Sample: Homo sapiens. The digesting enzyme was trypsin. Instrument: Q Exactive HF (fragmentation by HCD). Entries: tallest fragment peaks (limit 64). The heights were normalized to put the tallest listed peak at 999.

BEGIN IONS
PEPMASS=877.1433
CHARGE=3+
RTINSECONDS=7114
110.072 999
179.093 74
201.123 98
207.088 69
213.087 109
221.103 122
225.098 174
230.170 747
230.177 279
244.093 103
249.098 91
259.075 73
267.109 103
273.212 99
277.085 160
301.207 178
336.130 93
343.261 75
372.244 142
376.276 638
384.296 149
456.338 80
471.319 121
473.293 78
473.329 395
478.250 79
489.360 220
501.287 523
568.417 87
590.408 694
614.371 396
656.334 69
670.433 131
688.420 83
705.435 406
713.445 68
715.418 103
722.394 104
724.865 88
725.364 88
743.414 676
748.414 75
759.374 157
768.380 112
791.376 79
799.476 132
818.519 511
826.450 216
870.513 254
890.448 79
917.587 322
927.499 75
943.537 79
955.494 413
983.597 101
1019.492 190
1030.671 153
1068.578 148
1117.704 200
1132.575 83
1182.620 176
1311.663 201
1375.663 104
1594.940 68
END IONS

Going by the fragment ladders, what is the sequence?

Precursor m/z = 877.1433, charge = 3+, neutral mass = 2628.408 Da.

Starting from water plus a proton (19.018), the y series reads from the C-terminus:
y1 376.276: +357.258 = K(+229.16)
y2 489.360: +113.084 = L/I
y3 590.408: +101.048 = T
y4 705.435: +115.027 = D
y5 818.519: +113.084 = L/I
y6 917.587: +99.068 = V
y7 1030.671: +113.084 = L/I
y8 1117.704: +87.033 = S
Mass difference, last y ion to MH+: 1511.71 = residues left unassigned

Series: b; read from: N-terminus; start: a proton (1.007):
b1 301.207: +300.200 = A with the terminal +229.16
b2 372.244: +71.037 = A
b3 501.287: +129.043 = E
b4 614.371: +113.084 = L/I
b5 743.414: +129.043 = E
b6 890.448: +147.034 = M(+15.99)
b7 1019.492: +129.044 = E
b8 1132.575: +113.083 = L/I
b10 1375.663: +243.088 = a gap consistent with D + Q, or E + N, or G + W

The complement of y 1117.704 lies 137.06 from b 1375.663: H

The steps fix (tmt)-AAELEM(ox)EL{243.088}HSLVLDTLK(tmt), where a mass stands for residues that they leave open. Read L as L or I.

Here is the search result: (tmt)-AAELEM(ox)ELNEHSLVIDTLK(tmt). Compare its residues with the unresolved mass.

243.088 Da is NE, whose residues add up to 243.086.
Its calculated mass is 2628.409 Da, and the precursor gives 2628.408.

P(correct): 99%
Ion assignments: 376.276 is y1 | 489.360 is y2 | 590.408 is y3 | 705.435 is y4 | 818.519 is y5 | 917.587 is y6 | 1030.671 is y7 | 1117.704 is y8 | 301.207 is b1 | 372.244 is b2 | 501.287 is b3 | 614.371 is b4 | 743.414 is b5 | 890.448 is b6 | 1019.492 is b7 | 1132.575 is b8 | 1375.663 is b10 | 826.450 is b6-CH4SO | 955.494 is b7-CH4SO | 1068.578 is b8-CH4SO | 1182.620 is b9-CH4SO | 1311.663 is b10-CH4SO | 791.376 is b12-H2O^2 | 273.212 is a1 | 473.293 is a3 | 715.418 is a5 | 201.123 is internal-SL | 207.088 is internal-HS-H2O | 225.098 is internal-HS | 244.093 is internal-NE | 249.098 is internal-EH-H2O | 259.075 is internal-EM(ox)-H2O | 267.109 is internal-EH | 277.085 is internal-EM(ox) | 110.072 is imm(H) | 230.170 is whole tag